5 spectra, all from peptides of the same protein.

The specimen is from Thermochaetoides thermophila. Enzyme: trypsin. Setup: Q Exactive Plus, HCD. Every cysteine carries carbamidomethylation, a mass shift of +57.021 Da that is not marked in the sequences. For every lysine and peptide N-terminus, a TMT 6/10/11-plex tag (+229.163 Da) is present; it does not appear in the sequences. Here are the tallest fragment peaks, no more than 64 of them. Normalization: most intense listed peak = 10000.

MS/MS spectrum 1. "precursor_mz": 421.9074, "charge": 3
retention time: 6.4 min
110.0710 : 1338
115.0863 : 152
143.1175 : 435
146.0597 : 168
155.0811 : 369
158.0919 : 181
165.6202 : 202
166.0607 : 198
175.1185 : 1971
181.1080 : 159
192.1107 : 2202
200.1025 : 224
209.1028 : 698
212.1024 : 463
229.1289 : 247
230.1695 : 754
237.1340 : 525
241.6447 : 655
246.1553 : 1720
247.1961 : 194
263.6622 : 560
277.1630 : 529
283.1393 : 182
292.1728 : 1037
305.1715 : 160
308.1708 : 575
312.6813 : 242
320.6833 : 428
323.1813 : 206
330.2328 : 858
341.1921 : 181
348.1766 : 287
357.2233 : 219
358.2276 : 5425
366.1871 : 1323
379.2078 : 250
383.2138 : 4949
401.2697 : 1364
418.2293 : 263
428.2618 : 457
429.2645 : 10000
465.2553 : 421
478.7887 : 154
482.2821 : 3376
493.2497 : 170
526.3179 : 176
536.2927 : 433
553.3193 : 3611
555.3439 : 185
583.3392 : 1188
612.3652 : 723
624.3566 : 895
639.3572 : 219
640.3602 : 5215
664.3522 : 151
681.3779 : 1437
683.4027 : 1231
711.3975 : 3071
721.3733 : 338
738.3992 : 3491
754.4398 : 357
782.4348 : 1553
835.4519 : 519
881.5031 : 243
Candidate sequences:
  QAPGGAAVHAR, 0.99
Assigned peaks: 175.1185 y(1) +R | 246.1553 y(2) +A | 383.2138 y(3) +H | 192.1107 y(3)++ | 482.2821 y(4) +V | 241.6447 y(4)++ | 553.3193 y(5) +A | 277.1630 y(5)++ | 624.3566 y(6) +A | 312.6813 y(6)++ | 681.3779 y(7) +G | 341.1921 y(7)++ | 738.3992 y(8) +G | 835.4519 y(9) +P | 418.2293 y(9)++ | 358.2276 b(1) +Q | 429.2645 b(2) +A | 526.3179 b(3) +P | 583.3392 b(4) +G | 640.3602 b(5) +G | 711.3975 b(6) +A | 782.4348 b(7) +A | 881.5031 b(8) +V | 158.0919 y(1)-NH3 | 229.1289 y(2)-NH3 | 366.1871 y(3)-NH3 | 465.2553 y(4)-NH3 | 536.2927 y(5)-NH3 | 664.3522 y(7)-NH3 | 721.3733 y(8)-NH3 | 330.2328 a(1) | 401.2697 a(2) | 555.3439 a(4) | 612.3652 a(5) | 683.4027 a(6) | 754.4398 a(7) | 155.0811 internal PG | 181.1080 internal HA-CO | 200.1025 internal GAA | 209.1028 internal HA | 212.1024 internal PGG | 237.1340 internal VH | 283.1393 internal APGG | 308.1708 internal AVH | 379.2078 internal AAVH | 110.0710 immonium H | 230.1695 whole tag

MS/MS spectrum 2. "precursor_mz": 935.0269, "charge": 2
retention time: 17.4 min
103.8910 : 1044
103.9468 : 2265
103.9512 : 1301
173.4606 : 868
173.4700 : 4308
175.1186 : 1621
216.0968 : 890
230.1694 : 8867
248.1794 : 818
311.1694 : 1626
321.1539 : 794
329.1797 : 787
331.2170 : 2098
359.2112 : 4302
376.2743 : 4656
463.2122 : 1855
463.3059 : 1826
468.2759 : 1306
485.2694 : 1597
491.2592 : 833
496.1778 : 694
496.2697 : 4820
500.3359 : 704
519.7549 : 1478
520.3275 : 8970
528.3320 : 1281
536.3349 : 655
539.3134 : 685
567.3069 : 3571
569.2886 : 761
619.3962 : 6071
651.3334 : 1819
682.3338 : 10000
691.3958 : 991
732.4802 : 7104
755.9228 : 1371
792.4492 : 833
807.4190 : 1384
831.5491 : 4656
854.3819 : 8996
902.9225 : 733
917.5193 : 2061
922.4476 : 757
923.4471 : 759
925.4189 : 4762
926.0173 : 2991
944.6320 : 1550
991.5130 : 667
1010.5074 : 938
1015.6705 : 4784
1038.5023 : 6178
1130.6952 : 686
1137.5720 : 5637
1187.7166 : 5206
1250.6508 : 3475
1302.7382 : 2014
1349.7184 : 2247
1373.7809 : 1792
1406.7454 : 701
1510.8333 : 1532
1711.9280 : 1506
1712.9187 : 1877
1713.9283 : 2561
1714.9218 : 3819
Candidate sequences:
  EHADGDAIVIVGSK, 0.99
Assigned peaks: 376.2743 y(1) +K | 463.3059 y(2) +S | 520.3275 y(3) +G | 619.3962 y(4) +V | 732.4802 y(5) +I | 831.5491 y(6) +V | 944.6320 y(7) +I | 1015.6705 y(8) +A | 1130.6952 y(9) +D | 1187.7166 y(10) +G | 1302.7382 y(11) +D | 1373.7809 y(12) +A | 1510.8333 y(13) +H | 755.9228 y(13)++ | 359.2112 b(1) +E | 496.2697 b(2) +H | 567.3069 b(3) +A | 682.3338 b(4) +D | 854.3819 b(6) +GD | 925.4189 b(7) +A | 463.2122 b(7)++ | 1038.5023 b(8) +I | 519.7549 b(8)++ | 1137.5720 b(9) +V | 569.2886 b(9)++ | 1250.6508 b(10) +I | 1349.7184 b(11) +V | 1406.7454 b(12) +G | 331.2170 a(1) | 468.2759 a(2) | 539.3134 a(3) | 1010.5074 a(8) | 926.0173 precursor-H2O++ | 230.1694 whole tag

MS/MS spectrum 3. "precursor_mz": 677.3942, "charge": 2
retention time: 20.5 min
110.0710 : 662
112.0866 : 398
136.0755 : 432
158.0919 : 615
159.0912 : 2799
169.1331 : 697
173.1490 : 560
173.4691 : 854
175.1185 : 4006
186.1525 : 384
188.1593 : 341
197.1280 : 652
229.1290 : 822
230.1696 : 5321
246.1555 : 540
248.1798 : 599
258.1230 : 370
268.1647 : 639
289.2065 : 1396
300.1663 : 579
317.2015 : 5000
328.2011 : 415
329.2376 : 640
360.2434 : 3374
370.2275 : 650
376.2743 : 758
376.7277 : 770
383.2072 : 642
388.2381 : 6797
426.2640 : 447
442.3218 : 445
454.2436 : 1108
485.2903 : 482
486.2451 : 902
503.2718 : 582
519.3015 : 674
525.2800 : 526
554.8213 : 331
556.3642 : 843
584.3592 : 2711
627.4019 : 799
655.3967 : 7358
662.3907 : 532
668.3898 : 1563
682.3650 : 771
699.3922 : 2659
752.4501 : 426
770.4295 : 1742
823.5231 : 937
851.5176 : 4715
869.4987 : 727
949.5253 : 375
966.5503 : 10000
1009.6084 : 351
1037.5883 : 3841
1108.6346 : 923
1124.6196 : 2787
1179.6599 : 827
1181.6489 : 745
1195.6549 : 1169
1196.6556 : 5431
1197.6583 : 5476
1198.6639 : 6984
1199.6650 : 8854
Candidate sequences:
  SAPVAPVWAAR, 0.99
Assigned peaks: 175.1185 y(1) +R | 246.1555 y(2) +A | 503.2718 y(4) +WA | 699.3922 y(6) +PV | 770.4295 y(7) +A | 869.4987 y(8) +V | 966.5503 y(9) +P | 519.3015 y(10)++ +A | 317.2015 b(1) +S | 388.2381 b(2) +A | 485.2903 b(3) +P | 584.3592 b(4) +V | 655.3967 b(5) +A | 752.4501 b(6) +P | 851.5176 b(7) +V | 1037.5883 b(8) +W | 1108.6346 b(9) +A | 1179.6599 b(10) +A | 158.0919 y(1)-NH3 | 229.1290 y(2)-NH3 | 300.1663 y(3)-NH3 | 486.2451 y(4)-NH3 | 682.3650 y(6)-NH3 | 949.5253 y(9)-NH3 | 370.2275 b(2)-H2O | 289.2065 a(1) | 360.2434 a(2) | 556.3642 a(4) | 627.4019 a(5) | 823.5231 a(7) | 668.3898 precursor-H2O++ | 169.1331 internal PV-CO | 197.1280 internal PV | 258.1230 internal WA | 268.1647 internal APV | 383.2072 internal PVW | 454.2436 internal APVW | 525.2800 internal PVWAA | 112.0866 immonium R-NH3 | 159.0912 immonium W | 230.1696 whole tag

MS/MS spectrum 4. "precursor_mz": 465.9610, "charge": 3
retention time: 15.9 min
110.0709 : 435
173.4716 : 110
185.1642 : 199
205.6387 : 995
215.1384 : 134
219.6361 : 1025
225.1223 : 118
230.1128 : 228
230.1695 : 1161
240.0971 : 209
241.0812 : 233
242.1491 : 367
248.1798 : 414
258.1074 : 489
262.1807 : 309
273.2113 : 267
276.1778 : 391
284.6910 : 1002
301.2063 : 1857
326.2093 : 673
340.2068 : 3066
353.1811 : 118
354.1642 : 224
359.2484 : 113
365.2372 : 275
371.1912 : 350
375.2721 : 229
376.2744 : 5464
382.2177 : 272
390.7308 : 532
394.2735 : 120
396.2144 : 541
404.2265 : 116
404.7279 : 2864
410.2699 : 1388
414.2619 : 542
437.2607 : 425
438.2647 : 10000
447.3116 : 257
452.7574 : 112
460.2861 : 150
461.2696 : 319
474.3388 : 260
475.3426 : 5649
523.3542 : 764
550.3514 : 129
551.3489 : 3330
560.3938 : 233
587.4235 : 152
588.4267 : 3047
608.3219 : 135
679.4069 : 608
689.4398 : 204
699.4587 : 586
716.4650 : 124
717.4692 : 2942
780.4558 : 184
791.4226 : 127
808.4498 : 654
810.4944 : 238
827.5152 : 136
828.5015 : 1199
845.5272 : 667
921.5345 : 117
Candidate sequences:
  AHIQELVK, 0.99
Assigned peaks: 376.2744 y(1) +K | 475.3426 y(2) +V | 588.4267 y(3) +L | 717.4692 y(4) +E | 845.5272 y(5) +Q | 301.2063 b(1) +A | 438.2647 b(2) +H | 219.6361 b(2)++ | 551.3489 b(3) +I | 276.1778 b(3)++ | 679.4069 b(4) +Q | 340.2068 b(4)++ | 808.4498 b(5) +E | 404.7279 b(5)++ | 921.5345 b(6) +L | 461.2696 b(6)++ | 359.2484 y(1)-NH3 | 699.4587 y(4)-H2O | 827.5152 y(5)-H2O | 828.5015 y(5)-NH3 | 414.2619 y(5)-H2O++ | 791.4226 b(5)-NH3 | 396.2144 b(5)-NH3++ | 452.7574 b(6)-NH3++ | 273.2113 a(1) | 410.2699 a(2) | 523.3542 a(3) | 780.4558 a(5) | 460.2861 precursor-NH3+++ | 230.1128 internal QE-CO | 240.0971 internal QE-H2O | 242.1491 internal IQ | 258.1074 internal QE | 353.1811 internal IQE-H2O | 371.1912 internal IQE | 110.0709 immonium H | 230.1695 whole tag

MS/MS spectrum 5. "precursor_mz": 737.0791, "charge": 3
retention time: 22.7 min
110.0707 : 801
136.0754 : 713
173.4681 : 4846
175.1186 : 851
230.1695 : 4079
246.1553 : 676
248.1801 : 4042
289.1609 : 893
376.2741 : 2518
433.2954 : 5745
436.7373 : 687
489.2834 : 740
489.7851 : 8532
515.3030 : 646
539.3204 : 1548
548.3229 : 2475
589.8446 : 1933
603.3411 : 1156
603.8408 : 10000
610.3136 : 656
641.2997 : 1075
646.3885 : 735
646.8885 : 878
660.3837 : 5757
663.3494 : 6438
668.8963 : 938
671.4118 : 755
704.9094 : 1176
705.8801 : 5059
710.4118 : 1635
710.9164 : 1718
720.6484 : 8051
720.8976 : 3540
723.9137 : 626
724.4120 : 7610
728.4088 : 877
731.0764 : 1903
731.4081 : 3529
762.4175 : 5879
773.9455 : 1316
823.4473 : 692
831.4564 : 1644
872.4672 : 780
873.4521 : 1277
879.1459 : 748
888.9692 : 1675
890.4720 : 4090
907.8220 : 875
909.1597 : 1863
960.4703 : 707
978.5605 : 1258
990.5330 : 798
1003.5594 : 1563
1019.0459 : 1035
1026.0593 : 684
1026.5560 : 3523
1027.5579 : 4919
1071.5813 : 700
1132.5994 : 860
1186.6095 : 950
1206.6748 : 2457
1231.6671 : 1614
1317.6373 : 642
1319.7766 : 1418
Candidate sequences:
  EKFDVEIQVDDGK, 0.98
Assigned peaks: 376.2741 y(1) +K | 433.2954 y(2) +G | 548.3229 y(3) +D | 663.3494 y(4) +D | 762.4175 y(5) +V | 890.4720 y(6) +Q | 1003.5594 y(7) +I | 1132.5994 y(8) +E | 1231.6671 y(9) +V | 978.5605 b(4) | 489.7851 b(4)++ | 539.3204 b(5)++ +V | 1206.6748 b(6) +E | 603.8408 b(6)++ | 660.3837 b(7)++ +I | 724.4120 b(8)++ +Q | 773.9455 b(9)++ +V | 831.4564 b(10)++ +D | 888.9692 b(11)++ +D | 872.4672 y(6)-H2O | 873.4521 y(6)-NH3 | 436.7373 y(6)-H2O++ | 731.0764 precursor-H2O+++ | 731.4081 precursor-NH3+++ | 230.1695 whole tag
Likely co-fragmented peptide: GLDLSQLDDNR [z=2] - 175.1186 y(1) | 289.1609 y(2) | 515.3030 b(3) | 960.4703 y(8) | 1071.5813 b(8) | 1186.6095 b(9)

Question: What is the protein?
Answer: Putative SCP160 protein (CTHT_0044100, G0S906, Chaetomium thermophilum).

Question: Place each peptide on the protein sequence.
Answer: SAPVAPVWAAR (84-94), QAPGGAAVHAR (463-473), EKFDVEIQVDDGK (728-740), AHIQELVK (1074-1081), EHADGDAIVIVGSK (1242-1255).

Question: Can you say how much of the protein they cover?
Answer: The peptides cover 57 of the 1279 residues, i.e. 4%.